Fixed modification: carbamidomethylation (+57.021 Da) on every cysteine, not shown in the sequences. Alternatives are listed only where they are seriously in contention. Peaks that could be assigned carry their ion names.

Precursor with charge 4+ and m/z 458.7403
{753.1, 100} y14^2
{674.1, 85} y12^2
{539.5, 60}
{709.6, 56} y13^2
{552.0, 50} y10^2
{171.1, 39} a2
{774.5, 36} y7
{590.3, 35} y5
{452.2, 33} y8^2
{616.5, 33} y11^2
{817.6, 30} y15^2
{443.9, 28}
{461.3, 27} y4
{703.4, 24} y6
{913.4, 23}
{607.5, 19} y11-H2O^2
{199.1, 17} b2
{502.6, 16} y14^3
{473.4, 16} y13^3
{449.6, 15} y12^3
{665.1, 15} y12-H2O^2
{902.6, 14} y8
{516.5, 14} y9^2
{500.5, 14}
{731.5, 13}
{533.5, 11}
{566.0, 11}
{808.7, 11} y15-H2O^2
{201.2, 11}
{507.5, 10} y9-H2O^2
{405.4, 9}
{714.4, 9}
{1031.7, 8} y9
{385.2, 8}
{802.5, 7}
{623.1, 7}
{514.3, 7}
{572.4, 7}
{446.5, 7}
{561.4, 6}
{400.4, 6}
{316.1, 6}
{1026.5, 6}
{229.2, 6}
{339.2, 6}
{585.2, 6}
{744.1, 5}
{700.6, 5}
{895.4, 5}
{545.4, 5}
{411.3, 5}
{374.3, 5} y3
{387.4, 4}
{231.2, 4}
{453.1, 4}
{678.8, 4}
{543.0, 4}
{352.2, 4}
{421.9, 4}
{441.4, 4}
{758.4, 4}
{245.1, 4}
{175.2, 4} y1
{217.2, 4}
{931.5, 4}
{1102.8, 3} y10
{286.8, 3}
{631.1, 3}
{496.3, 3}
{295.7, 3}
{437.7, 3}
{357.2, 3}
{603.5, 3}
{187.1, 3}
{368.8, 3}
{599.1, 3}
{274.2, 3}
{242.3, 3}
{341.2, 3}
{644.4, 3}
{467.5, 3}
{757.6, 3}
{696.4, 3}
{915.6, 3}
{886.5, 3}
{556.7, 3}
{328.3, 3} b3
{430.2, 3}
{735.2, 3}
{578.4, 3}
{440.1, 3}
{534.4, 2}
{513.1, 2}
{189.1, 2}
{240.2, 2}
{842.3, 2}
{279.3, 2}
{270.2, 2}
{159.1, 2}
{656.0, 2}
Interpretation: VVESADEAEKALESAKR, 0.99
Modifications: none
Calculated mass: 1830.9323 Da
Precursor mass error: -0.1 ppm
Precursor neutral mass: 1830.932 Da
Stretches of unproven order: A15-K16

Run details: Experimental condition: run type: fraction series; organism: Candidatus Nanohaloarchaeum antarcticus with Halorubrum lacusprofundi (enrichment co-culture); material: cells (whole cell protein extract); extract: SDS-PAGE gel slice, in-gel trypsin digest; fraction: gel slice 95-175 kDa. The protease here was trypsin. Tandem mass spectra were obtained on Orbitrap Fusion Lumos. The fragment scans are low resolution (about ±0.5 m/z).